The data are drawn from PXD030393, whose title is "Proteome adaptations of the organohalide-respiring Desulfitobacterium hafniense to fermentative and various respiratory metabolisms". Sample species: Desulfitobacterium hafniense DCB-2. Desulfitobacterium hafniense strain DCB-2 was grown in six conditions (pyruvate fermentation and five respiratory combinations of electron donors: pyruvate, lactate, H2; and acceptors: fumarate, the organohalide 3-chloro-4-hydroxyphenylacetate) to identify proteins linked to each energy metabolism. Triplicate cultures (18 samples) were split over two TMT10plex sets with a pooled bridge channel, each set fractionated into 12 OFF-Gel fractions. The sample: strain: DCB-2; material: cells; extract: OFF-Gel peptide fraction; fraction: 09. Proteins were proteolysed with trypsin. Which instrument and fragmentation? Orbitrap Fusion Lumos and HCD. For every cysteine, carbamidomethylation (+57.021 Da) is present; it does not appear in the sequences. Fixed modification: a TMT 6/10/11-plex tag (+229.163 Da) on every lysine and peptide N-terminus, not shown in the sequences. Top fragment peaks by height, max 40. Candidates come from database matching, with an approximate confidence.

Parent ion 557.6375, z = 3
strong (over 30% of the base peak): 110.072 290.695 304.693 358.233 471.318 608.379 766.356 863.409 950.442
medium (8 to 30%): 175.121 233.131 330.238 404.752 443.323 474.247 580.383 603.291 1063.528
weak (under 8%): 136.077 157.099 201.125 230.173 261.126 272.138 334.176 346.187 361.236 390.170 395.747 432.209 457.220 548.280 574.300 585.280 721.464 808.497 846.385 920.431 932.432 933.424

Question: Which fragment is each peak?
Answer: [(471.318, "b2"), (863.409, "y7"), (608.379, "b3"), (358.233, "b1"), (110.072, "H immonium"), (950.442, "y8"), (304.693, "b3 2+"), (766.356, "y6"), (603.291, "y5"), (474.247, "y4"), (580.383, "a3"), (233.131, "int. PY-CO"), (443.323, "a2"), (404.752, "b5 2+"), (175.121, "y1"), (1063.528, "y9"), (330.238, "a1"), (230.173, "whole tag"), (346.187, "y3"), (261.126, "int. PY"), (395.747, "b5-H2O 2+"), (432.209, "y7 2+"), (846.385, "y7-NH3"), (136.077, "Y immonium"), (457.220, "y4-NH3"), (390.170, "int. PYE"), (721.464, "b4"), (933.424, "y8-NH3"), (585.280, "y5-H2O"), (808.497, "b5"), (932.432, "y8-H2O"), (201.125, "int. IS"), (272.138, "y2-NH3"), (361.236, "b4 2+")]

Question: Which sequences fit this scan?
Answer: QLHISPYEQGNR (high, 99%)

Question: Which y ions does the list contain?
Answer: y1, y3, y4, y5, y6, y7, y8 and y9.

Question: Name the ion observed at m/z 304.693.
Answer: m/z 304.693 represents b3 2+, namely the first 3 residues (QLH), charge 2+.